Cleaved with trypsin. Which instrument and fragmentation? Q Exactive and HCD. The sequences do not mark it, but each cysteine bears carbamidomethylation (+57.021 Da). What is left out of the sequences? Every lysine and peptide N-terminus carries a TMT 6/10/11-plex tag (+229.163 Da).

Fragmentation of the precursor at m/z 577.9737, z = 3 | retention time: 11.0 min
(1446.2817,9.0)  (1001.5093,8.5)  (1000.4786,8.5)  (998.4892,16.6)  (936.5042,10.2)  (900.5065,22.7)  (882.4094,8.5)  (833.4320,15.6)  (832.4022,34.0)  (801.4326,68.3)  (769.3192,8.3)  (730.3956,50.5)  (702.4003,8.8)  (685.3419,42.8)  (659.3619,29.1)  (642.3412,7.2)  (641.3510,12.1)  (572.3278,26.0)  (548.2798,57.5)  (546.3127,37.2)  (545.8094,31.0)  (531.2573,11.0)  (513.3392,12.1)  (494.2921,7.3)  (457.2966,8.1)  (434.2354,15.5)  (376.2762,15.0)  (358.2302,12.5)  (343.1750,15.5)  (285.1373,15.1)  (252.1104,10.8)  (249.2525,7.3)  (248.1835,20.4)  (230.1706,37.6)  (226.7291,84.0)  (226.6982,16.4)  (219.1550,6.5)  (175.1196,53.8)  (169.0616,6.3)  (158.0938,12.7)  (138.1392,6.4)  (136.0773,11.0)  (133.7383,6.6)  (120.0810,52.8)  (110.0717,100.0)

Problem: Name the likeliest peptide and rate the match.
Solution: QVDSAAVFHNASTR
Estimated probability: 0.99

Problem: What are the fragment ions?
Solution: 175.1196 (y1 +R), 434.2354 (y4 +AST), 548.2798 (y5 +N), 685.3419 (y6 +H), 343.1750 (y6++), 832.4022 (y7 +F), 358.2302 (b1 +Q), 457.2966 (b2 +V), 572.3278 (b3 +D), 659.3619 (b4 +S), 730.3956 (b5 +A), 801.4326 (b6 +A), 900.5065 (b7 +V), 158.0938 (y1-NH3), 531.2573 (y5-NH3), 641.3510 (b4-H2O), 642.3412 (b4-NH3), 702.4003 (a5), 252.1104 (int HN), 285.1373 (int FH), 110.0717 (immonium H), 120.0810 (immonium F), 230.1706 (cleaved tag)

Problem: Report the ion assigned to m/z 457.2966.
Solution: m/z 457.2966 = b2; the first 2 residues (QV), charge 1+.

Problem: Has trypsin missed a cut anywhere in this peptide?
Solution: No missed cleavages.

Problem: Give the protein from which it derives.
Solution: Delta-1-pyrroline-5-carboxylate synthase A (P5CSA, P54887), residues 642 to 655 (other genes whose proteins hold it: 6).

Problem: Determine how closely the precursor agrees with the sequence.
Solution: The expected m/z is 577.9707, making the error +5.2 ppm.